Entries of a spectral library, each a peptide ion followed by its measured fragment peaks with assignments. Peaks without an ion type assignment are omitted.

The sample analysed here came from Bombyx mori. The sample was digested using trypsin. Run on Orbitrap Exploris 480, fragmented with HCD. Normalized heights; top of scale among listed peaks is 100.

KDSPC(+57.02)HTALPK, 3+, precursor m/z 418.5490
133.043;12% = imm(C(cam))
147.113;89% = y1
226.156;21% = y2-H2O
227.103;19% = b2-NH3
244.166;100% = y2
404.673;12% = b7-H2O^2+
405.167;14% = b7-NH3^2+
412.876;10% = precursor-NH3^3+
413.676;12% = b7^2+
440.192;16% = b8-H2O^2+
449.196;17% = b8^2+
462.242;17% = y8^2+
505.754;10% = y9^2+
529.335;12% = y5
666.395;9% = y6
680.323;12% = internal PC(+57.02)HTAL
Probability correct: 99%